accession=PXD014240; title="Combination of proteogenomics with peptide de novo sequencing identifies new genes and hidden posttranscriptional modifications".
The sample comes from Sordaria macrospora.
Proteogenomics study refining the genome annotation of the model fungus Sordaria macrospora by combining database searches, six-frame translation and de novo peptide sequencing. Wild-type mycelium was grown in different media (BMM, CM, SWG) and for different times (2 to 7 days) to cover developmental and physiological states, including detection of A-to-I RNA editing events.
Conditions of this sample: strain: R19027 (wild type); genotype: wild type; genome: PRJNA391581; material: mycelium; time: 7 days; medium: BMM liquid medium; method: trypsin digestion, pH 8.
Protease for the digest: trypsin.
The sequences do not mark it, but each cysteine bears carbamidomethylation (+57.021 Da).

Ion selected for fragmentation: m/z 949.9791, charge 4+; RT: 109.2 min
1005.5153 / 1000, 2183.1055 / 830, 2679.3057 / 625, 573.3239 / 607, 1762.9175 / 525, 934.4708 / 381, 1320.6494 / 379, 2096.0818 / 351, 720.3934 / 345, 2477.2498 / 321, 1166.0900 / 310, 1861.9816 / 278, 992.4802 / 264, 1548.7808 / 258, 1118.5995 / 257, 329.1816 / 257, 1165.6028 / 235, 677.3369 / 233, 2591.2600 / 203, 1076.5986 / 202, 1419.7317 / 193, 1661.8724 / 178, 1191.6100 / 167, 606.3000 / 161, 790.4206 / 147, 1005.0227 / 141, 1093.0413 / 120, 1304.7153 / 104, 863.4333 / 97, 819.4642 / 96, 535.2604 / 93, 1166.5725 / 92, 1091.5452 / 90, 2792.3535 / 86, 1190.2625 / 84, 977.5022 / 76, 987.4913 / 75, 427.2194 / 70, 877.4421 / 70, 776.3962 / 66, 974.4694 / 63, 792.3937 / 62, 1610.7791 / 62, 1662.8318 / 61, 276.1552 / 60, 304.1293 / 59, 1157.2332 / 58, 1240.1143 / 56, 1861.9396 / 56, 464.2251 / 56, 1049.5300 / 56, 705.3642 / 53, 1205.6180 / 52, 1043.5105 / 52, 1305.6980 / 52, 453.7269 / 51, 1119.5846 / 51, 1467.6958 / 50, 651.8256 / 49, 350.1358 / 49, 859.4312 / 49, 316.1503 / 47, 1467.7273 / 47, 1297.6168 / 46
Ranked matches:
1. TQVPTHQAAALSDFFSSFVTLEDLDKEVFPSLEK [almost certain]
Molecular formula: C173H262N40O56 | Calculated mass: 3795.8883 Da | Precursor error: -0.3 ppm | Matched intensity: 77% | Bond coverage: 24 of 33 | Organism: Sordaria macrospora | Measured neutral mass: 3795.887 Da
Annotation: b10 = 1005.52 | y19 = 2183.11 | y23 = 2679.31 | y5 = 573.32 | y15 = 1762.92 | b9 = 934.47 | b13 = 1320.65 | y18 = 2096.08 | y6 = 720.39 | y21 = 2477.25 | y16 = 1861.98 | y13 = 1548.78 | b11 = 1118.60 | b3 = 329.18 | y20^2 = 1165.60 | y9 = 1076.60 | y12 = 1419.73 | y14 = 1661.87 | y10 = 1191.61 | internal PTHQAA = 606.30 | y17^2 = 1005.02 | y11 = 1304.72 | b8 = 863.43 | y7 = 819.46 | internal PTHQA = 535.26 | y24 = 2792.35 | b10-18 = 987.49 | internal PSLE = 427.22 | b7 = 792.39 | y2 = 276.16 | internal PTHQ = 464.23 | b12 = 1205.62 | b13-18^2 = 651.83 | internal SDF = 350.14 | internal LSD = 316.15 | b14 = 1467.73